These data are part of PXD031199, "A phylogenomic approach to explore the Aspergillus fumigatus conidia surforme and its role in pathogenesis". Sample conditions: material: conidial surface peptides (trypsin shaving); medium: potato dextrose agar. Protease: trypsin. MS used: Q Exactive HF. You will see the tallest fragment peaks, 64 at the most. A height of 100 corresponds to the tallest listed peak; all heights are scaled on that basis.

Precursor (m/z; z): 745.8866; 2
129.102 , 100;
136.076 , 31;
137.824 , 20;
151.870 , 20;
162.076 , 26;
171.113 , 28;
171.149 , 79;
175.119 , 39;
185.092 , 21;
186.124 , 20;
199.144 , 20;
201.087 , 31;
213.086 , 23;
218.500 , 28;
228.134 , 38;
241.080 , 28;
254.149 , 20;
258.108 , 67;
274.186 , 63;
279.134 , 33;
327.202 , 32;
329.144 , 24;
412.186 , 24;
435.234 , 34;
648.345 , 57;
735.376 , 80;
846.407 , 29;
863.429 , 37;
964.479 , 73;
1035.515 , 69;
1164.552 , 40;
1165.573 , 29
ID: VVQEATQSGGVRPY (very high, 99%)
Mods: none
Calculated monoisotopic mass: 1489.7525 Da
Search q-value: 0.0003
Peptide ends: one end was not made by the enzyme
Peak labels: imm. Y = 136.076, a2+ = 171.149, b2+ = 199.144, int. EA = 201.087, int. VQ = 228.134, int. QE = 258.108, y2+ = 279.134, b3+ = 327.202, int. QEA = 329.144, y3+ = 435.234, y6+ = 648.345, y7+ = 735.376, y8-NH3+ = 846.407, y8+ = 863.429, y9+ = 964.479, y10+ = 1035.515, y11+ = 1164.552